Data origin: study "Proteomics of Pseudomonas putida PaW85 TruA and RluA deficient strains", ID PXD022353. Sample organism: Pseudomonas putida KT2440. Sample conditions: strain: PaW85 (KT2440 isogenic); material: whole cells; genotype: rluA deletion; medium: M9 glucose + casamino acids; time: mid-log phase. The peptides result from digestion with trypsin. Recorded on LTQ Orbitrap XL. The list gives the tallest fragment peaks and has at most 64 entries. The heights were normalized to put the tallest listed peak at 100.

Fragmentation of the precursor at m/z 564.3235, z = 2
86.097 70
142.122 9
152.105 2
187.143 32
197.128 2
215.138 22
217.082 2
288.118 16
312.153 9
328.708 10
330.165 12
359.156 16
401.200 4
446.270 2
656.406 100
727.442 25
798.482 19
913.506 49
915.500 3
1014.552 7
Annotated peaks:
  446.27 y4
  656.41 y6 +PL
  328.71 y6 2+
  727.44 y7 +A
  798.48 y8 +A
  913.51 y9 +D
  1014.55 y10 +T
  215.14 b2 +LT
  330.17 b3 +D
  401.20 b4 +A
  197.13 b2-H2O
  312.15 b3-H2O
  187.14 a2
  217.08 internal TD
  288.12 internal TDA
  359.16 internal TDAA
  86.10 imm(L/I)
What it could be:
1. LTDAAPLIASR, probability 0.99
Molecular formula: C49H86N14O16
Precursor error: -1.9 ppm
Share of listed intensity explained: 97%
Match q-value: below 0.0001
Taxon: Pseudomonas putida
Stretches of unproven order: P6-L7, I8-R11